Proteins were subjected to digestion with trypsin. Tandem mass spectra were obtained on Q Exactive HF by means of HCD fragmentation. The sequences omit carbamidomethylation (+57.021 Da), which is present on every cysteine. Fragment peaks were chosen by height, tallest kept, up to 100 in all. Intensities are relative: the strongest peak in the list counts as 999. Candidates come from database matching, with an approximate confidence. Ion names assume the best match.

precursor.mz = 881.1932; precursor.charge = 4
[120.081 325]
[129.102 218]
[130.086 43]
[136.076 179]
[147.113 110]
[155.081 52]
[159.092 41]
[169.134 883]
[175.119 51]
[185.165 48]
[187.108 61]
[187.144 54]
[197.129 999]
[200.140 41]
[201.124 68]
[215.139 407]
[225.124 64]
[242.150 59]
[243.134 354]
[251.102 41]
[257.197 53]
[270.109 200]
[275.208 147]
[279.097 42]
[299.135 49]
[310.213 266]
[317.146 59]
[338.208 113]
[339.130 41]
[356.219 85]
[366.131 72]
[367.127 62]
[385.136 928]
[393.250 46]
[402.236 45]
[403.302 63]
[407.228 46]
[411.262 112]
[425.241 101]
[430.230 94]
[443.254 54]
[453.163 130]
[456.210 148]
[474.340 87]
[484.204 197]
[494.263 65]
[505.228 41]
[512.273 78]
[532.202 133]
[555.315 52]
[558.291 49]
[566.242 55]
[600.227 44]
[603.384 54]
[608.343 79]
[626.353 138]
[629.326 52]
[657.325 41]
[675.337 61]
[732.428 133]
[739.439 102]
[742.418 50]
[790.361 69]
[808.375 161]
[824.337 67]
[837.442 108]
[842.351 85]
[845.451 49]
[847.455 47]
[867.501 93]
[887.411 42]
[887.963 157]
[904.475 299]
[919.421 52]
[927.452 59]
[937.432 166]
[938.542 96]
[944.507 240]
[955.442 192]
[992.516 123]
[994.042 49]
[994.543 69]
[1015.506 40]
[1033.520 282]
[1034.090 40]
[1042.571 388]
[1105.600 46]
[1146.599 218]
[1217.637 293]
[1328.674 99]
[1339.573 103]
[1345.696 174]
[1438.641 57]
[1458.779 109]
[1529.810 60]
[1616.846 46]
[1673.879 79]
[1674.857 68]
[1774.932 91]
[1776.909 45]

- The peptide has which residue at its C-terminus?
  K = lysine.

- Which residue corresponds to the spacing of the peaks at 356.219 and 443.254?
  The gap is 87.035, which matches serine (S), residue mass 87.032.

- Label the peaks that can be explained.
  {"120.081": "imm(F)", "129.102": "y1-18", "130.086": "y1-17", "136.076": "imm(Y)", "147.113": "y1", "155.081": "int PG", "169.134": "int VP-28", "197.129": "int VP", "200.140": "int AK", "201.124": "int LS", "215.139": "a2", "225.124": "b2-18", "242.150": "int LQ", "243.134": "b2", "251.102": "int SY", "257.197": "y2-18", "270.109": "int PGD", "275.208": "y2", "279.097": "int YD", "310.213": "int PVI", "317.146": "int TGSA", "338.208": "b3-18", "356.219": "b3", "366.131": "int SYD", "385.136": "int PGDD", "403.302": "y3", "411.262": "int PVIT", "425.241": "b4-18", "443.254": "b4", "453.163": "int SSYD", "474.340": "y4", "484.204": "int PGDDV", "512.273": "b5-18", "555.315": "int PVITGS", "603.384": "y5", "675.337": "b6-18", "732.428": "y6", "790.361": "b7-18", "808.375": "b7", "837.442": "y16(2+)", "847.455": "y7", "887.963": "y17(2+)", "904.475": "y8", "927.452": "a8", "937.432": "b8-18", "944.507": "y18(2+)", "955.442": "b8", "994.042": "y19(2+)", "994.543": "y19(2+) M+1", "1015.506": "y9-18", "1033.520": "y9", "1042.571": "y20(2+)", "1146.599": "y10", "1217.637": "y11", "1328.674": "y12-17", "1339.573": "b12", "1345.696": "y12", "1438.641": "b13", "1458.779": "y13", "1529.810": "y14", "1616.846": "y15", "1673.879": "y16", "1774.932": "y17"}

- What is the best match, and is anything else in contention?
  ELLSSYDFPGDDVPVITGSALQALEGDEEAKKK (99%)

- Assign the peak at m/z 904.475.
  Ion y8 is the peak at m/z 904.475: the last 8 residues (GDEEAKKK), charge 1+.

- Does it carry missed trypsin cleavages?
  Number missed: 2, directly after K31 and K32.

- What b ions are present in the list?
  b2, b3, b4, b7, b8, b12 and b13.